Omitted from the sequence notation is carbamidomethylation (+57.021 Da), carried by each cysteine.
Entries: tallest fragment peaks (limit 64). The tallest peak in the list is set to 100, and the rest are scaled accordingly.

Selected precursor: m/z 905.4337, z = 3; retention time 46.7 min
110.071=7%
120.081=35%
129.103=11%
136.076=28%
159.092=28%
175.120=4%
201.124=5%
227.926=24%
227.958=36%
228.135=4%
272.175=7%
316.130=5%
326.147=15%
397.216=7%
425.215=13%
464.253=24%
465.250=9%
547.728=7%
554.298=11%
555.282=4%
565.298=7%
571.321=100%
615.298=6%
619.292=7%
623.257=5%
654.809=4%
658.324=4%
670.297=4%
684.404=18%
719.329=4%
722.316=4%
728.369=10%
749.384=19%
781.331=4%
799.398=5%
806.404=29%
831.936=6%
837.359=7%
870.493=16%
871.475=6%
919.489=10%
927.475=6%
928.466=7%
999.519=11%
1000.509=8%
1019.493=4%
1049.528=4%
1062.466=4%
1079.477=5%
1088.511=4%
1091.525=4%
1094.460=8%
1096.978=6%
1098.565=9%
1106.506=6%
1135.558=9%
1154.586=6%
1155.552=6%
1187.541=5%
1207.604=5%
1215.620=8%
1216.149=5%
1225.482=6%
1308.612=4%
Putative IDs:
  VTN(+0.98)GELLAQYM(+15.99)AEAASELGPSTPYGK: 0.85
Theoretical neutral mass: 2713.2793 Da
Share of listed intensity explained: 23%
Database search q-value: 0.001
Organism: Mus musculus
Precursor neutral mass: 2713.279 Da
Stretches of unproven order: V1-T2, N3-L6, L7-Q9, Y10-A12, E13-A15, S16-E17, P20-S21, P23-K26
Fragment matches: y8 806.404, imm Y 136.076, y4 464.253, y7 749.384, y1-H2O 129.103, y9 919.489, y11 1135.558, y5 565.298, b6 615.298, b9 927.475, b2 201.124, b12 1308.612

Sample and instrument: The study's record names Mus musculus and Heterocephalus glaber. Sample conditions: extract: in-gel tryptic digest. Enzyme used for proteolysis: trypsin. The measurements used Orbitrap Exploris 480 as the mass spectrometer and HCD for fragmentation.